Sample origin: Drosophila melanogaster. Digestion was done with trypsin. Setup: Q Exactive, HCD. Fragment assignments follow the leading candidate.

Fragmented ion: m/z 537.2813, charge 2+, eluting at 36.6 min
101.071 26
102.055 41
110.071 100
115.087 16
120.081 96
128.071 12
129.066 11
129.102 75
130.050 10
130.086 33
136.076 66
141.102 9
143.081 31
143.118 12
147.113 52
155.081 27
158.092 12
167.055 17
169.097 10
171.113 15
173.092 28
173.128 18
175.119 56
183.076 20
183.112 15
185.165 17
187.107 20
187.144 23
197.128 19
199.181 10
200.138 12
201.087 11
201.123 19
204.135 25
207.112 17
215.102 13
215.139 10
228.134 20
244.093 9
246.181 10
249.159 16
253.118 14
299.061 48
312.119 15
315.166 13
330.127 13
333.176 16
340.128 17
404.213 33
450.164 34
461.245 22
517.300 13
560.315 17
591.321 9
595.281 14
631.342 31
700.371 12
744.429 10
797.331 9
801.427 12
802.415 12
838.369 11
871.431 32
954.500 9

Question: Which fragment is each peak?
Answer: 147.113 y1, 204.135 y2, 333.176 y3, 404.213 y4, 517.300 y5, 631.342 y6, 744.429 y7, 201.087 b2, 330.127 b3, 129.102 y1-H2O, 130.086 y1-NH3, 187.107 y2-NH3, 315.166 y3-H2O, 183.076 b2-H2O, 312.119 b3-H2O, 102.055 a1, 173.092 a2

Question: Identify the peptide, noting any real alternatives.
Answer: EAEINIAEGK
Est. probability: 0.90

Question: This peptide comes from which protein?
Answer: SD03319p (Stoml2, Q8T3K9), residues 220 to 229.

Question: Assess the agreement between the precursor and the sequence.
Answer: m/z (calc) = 537.2773; error = +7.4 ppm.

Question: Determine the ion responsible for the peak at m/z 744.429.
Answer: m/z 744.429 corresponds to y7, i.e. the last 7 residues (INIAEGK), charge 1+.

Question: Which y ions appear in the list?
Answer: y1, y2, y3, y4, y5, y6 and y7.